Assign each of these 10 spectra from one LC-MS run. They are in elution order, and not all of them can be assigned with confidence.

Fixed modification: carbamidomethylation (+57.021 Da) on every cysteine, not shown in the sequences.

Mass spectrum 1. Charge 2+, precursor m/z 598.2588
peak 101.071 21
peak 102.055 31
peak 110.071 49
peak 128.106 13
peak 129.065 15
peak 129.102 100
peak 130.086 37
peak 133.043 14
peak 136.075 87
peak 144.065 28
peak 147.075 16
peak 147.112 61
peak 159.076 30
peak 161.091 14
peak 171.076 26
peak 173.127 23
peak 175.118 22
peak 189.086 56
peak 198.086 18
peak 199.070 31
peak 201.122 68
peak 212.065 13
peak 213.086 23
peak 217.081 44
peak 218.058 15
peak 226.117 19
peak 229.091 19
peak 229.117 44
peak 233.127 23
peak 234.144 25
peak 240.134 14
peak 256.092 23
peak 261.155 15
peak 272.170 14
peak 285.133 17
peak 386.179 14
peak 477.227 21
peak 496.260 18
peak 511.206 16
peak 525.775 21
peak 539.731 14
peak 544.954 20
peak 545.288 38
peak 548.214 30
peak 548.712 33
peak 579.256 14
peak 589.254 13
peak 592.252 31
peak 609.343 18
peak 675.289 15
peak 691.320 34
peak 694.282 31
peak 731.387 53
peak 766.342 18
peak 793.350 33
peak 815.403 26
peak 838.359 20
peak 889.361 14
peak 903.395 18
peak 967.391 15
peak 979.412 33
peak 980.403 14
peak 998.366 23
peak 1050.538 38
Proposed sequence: VEEM[+15.9949]VDENSK (0.95)
PTMs: oxidation on M4; Calculated monoisotopic mass: 1194.5074 Da; Matched intensity: 30%; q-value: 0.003; Measured neutral mass: 1194.503 Da
Labelled peaks: {"y1-H2O": 129.102, "a2": 201.122, "y1": 147.112, "b2": 229.117, "y1-NH3": 130.086, "y6": 691.320, "immonium E": 102.055, "y5": 592.252, "y2": 234.144, "y4": 477.227, "y7": 838.359, "y8-CH4SO": 903.395, "y8": 967.391, "precursor-H2O^2": 589.254}

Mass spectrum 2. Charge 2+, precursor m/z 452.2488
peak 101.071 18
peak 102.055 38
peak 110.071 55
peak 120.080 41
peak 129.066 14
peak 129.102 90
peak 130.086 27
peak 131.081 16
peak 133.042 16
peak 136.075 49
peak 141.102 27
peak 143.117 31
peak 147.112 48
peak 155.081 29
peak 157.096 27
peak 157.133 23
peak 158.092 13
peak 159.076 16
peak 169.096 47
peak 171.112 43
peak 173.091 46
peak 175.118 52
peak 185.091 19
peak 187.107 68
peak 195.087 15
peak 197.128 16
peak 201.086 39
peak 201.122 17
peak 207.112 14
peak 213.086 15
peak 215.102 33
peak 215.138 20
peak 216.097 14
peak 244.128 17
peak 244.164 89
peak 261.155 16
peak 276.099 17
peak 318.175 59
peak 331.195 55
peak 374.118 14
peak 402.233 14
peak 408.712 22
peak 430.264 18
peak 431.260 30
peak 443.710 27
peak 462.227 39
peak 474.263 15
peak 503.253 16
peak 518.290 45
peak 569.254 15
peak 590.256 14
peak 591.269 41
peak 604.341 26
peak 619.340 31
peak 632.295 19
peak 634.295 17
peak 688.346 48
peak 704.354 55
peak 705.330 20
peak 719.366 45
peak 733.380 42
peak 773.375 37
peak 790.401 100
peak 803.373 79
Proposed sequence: LGNTSIGNK (0.99)
PTMs: none; Calculated monoisotopic mass: 902.4821 Da; Matched intensity: 29%; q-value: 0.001; Measured neutral mass: 902.483 Da
Labelled peaks: {"y8": 790.401, "y1-H2O": 129.102, "y3": 318.175, "y1": 147.112, "y5": 518.290, "b2": 171.112, "y7": 733.380, "y8-NH3": 773.375, "y6": 619.340, "a2": 143.117, "y4": 431.260, "y1-NH3": 130.086, "y2-NH3": 244.128, "y2": 261.155}

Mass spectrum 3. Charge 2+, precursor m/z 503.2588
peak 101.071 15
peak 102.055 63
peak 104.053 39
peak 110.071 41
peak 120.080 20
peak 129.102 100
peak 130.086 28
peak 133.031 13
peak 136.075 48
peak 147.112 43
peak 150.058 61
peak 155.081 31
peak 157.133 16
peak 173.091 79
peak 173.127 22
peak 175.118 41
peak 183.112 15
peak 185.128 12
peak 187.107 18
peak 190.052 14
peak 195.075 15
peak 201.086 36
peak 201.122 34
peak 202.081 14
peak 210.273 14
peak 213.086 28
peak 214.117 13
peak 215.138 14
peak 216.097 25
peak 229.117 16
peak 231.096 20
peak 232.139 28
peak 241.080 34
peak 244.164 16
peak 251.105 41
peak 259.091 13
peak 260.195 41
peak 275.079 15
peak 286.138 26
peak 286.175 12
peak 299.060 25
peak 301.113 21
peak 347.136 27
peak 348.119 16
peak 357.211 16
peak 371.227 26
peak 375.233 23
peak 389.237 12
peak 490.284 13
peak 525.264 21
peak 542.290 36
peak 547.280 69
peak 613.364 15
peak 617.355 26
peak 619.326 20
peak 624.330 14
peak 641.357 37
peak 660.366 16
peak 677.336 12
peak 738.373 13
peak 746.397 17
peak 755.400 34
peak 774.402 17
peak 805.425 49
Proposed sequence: AESVETELK (0.95)
PTMs: none; Calculated monoisotopic mass: 1004.5026 Da; Matched intensity: 29%; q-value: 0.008; Measured neutral mass: 1004.503 Da
Labelled peaks: {"y1-H2O": 129.102, "a2": 173.091, "immonium E": 102.055, "y7": 805.425, "y1": 147.112, "y2": 260.195, "b2": 201.086, "y1-NH3": 130.086, "y3-H2O": 371.227, "y5": 619.326, "y4": 490.284, "y3": 389.237}

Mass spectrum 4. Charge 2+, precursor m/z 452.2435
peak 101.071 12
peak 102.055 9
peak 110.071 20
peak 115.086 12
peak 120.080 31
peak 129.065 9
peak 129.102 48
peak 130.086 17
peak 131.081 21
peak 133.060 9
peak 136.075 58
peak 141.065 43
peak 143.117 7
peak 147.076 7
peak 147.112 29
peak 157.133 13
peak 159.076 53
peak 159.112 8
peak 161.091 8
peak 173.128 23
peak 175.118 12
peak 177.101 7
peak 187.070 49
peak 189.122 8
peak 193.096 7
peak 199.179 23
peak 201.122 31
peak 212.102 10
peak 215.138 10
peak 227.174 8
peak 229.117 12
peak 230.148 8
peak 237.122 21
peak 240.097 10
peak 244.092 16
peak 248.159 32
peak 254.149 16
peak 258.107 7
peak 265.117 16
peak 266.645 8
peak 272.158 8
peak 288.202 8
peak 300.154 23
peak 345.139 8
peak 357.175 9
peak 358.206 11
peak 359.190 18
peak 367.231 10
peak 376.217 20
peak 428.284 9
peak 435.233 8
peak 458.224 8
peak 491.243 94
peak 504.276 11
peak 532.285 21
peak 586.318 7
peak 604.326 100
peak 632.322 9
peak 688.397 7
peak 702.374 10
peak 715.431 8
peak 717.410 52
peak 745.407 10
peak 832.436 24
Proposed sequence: ADLLDQTK (0.99)
PTMs: none; Calculated monoisotopic mass: 902.4709 Da; Matched intensity: 60%; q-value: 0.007; Measured neutral mass: 902.472 Da
Labelled peaks: {"y5": 604.326, "y4": 491.243, "a2": 159.076, "y6": 717.410, "b2": 187.070, "y1-H2O": 129.102, "y2": 248.159, "internal-DL-CO": 201.122, "y1": 147.112, "y7": 832.436, "internal-LL-CO": 199.179, "b3": 300.154, "y4-H2O^2": 237.122, "y3": 376.217, "y3-NH3": 359.190, "y1-NH3": 130.086, "internal-DQ": 244.092, "immonium Q": 101.071, "internal-DL": 229.117, "y3-H2O": 358.206, "internal-LDQ": 357.175, "y2-H2O": 230.148, "internal-DQT": 345.139, "internal-LL": 227.174, "a3": 272.158, "internal-LDQT": 458.224, "y5-H2O": 586.318}

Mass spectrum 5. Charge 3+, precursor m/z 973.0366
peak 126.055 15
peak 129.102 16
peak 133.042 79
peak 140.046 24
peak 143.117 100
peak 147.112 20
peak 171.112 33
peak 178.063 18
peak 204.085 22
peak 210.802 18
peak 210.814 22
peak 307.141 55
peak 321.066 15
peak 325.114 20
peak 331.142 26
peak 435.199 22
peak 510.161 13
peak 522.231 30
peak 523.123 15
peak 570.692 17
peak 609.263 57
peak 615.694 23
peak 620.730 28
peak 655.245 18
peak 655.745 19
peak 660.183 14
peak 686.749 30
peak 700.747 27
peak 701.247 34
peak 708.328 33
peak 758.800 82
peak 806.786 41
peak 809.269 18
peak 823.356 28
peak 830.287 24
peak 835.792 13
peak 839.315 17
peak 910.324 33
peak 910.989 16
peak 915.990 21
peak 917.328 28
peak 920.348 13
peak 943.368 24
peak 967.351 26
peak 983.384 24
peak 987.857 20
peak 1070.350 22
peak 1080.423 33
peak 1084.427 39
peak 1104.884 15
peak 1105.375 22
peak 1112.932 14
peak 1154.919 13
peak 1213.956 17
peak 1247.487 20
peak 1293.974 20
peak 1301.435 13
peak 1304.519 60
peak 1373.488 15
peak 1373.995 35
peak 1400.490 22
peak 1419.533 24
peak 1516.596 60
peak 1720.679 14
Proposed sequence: not identified
Measured neutral mass: 2916.088 Da

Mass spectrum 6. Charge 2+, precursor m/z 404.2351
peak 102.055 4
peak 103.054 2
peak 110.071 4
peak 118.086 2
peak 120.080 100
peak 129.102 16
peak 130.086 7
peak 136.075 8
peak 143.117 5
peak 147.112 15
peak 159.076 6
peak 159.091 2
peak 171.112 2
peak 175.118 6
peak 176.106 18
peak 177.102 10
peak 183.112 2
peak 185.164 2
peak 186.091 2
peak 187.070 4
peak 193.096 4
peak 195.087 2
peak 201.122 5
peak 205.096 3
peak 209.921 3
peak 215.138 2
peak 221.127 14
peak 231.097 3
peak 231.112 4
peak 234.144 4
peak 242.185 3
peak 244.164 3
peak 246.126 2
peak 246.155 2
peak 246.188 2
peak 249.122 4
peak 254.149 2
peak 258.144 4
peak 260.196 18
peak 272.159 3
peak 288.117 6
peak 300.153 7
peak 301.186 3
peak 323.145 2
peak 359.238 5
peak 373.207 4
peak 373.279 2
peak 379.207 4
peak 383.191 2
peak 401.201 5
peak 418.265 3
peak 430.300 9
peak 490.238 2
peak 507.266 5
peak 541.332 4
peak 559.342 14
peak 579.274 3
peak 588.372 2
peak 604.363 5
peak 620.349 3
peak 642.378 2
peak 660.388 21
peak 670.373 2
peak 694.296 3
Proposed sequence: none found
Measured neutral mass: 806.456 Da

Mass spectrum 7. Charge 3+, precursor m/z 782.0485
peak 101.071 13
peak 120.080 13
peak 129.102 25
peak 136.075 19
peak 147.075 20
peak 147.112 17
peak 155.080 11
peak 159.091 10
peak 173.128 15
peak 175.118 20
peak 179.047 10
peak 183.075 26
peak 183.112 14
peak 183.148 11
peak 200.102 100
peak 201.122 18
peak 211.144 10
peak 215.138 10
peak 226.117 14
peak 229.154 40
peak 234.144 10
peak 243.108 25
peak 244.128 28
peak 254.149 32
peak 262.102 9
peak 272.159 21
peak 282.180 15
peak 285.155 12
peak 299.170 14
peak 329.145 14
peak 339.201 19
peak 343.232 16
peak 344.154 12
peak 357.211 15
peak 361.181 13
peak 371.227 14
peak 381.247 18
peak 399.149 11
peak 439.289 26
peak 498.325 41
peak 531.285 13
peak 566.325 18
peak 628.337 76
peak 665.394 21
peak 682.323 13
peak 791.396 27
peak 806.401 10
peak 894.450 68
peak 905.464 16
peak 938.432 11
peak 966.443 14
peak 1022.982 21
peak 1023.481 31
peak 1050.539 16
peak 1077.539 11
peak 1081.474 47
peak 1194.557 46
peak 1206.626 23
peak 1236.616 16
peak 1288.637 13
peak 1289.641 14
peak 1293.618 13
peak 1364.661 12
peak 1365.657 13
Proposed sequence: unknown
Measured neutral mass: 2343.124 Da
Seems to contain ions of: KDLYANTVLSGGSTM[+15.9949]YPGIADR/3 at m/z 782.39, with y1 175.118, b2 244.128, b3 357.211, y3 361.181, y5 531.285, y6 628.337, b7 806.401

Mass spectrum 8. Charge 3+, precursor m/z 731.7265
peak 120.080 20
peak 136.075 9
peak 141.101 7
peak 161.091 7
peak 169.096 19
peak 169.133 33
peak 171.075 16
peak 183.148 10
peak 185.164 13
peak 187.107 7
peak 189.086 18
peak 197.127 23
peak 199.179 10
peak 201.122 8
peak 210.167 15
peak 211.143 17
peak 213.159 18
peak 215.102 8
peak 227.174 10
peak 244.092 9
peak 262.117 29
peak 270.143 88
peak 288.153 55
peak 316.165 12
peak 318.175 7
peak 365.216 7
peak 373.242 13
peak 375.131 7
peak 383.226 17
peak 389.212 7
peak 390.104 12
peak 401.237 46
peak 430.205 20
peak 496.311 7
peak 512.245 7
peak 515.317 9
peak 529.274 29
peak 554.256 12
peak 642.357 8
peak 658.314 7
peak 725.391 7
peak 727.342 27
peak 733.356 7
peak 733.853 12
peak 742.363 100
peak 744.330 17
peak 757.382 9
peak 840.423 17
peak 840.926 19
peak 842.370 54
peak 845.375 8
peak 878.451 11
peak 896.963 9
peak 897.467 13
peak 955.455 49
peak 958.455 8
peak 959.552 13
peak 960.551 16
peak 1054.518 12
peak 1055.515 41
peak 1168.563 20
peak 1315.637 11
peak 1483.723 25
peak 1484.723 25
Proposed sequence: none found
Measured neutral mass: 2192.158 Da

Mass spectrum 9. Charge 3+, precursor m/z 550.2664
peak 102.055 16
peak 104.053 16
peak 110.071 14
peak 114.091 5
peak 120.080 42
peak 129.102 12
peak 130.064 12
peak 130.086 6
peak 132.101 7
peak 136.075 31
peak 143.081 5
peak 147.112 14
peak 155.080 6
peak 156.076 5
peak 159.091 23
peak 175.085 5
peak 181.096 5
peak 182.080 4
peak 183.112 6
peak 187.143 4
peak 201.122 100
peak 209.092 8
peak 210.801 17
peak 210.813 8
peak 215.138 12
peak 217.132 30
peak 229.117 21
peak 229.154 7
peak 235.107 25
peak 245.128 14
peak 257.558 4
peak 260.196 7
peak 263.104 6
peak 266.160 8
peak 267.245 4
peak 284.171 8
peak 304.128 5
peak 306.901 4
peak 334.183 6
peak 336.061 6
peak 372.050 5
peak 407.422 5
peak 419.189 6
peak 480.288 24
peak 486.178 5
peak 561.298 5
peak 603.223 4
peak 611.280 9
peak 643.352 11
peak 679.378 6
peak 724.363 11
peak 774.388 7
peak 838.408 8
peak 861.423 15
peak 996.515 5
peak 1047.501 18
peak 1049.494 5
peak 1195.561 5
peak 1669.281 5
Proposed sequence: DLEPFWSMYPVHK (0.99)
PTMs: none; Calculated monoisotopic mass: 1647.7755 Da; Matched intensity: 62%; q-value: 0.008; Measured neutral mass: 1647.777 Da
Labelled peaks: {"a2": 201.122, "immonium F": 120.080, "immonium Y": 136.075, "internal-PF-CO": 217.132, "y4": 480.288, "immonium W": 159.091, "b2": 229.117, "y8": 1047.501, "immonium M": 104.053, "immonium E": 102.055, "y7": 861.423, "internal-PF": 245.128, "immonium H": 110.071, "y1": 147.112, "y1-H2O": 129.102, "y5": 643.352, "y2": 284.171, "y2-H2O": 266.160, "y6": 774.388, "y1-NH3": 130.086, "internal-PVH": 334.183}

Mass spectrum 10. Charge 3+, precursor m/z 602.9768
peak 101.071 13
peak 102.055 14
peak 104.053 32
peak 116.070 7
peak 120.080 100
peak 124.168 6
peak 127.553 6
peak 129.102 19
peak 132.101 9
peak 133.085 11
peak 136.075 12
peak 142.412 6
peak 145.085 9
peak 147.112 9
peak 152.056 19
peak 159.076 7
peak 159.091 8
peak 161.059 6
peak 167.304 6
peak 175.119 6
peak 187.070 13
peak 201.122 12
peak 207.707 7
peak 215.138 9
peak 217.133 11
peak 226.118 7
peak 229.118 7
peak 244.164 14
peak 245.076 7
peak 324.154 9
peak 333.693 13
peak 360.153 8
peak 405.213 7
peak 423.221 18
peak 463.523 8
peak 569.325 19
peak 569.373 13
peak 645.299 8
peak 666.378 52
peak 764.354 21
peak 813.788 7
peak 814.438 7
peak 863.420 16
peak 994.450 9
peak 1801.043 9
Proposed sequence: KEFPFDVMFPPEVPK (0.98)
PTMs: none; Calculated monoisotopic mass: 1805.9062 Da; Matched intensity: 60%; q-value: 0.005; Measured neutral mass: 1805.909 Da
Labelled peaks: {"immonium F": 120.080, "y6": 666.378, "immonium M": 104.053, "b6": 764.354, "y1-H2O": 129.102, "y5": 569.325, "internal-PPEV": 423.221, "b7": 863.420, "y2": 244.164, "immonium E": 102.055, "y6^2": 333.693, "internal-EV-CO": 201.122, "y1": 147.112, "internal-PPE": 324.154, "internal-PFD": 360.153, "internal-EV": 229.118, "b3": 405.213}

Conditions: Taxonomy: Actinia fragacea. Conditions of this sample: extract: SDT buffer protein extract, trypsin digest. The digestion used trypsin. Instrument used: Q Exactive HF.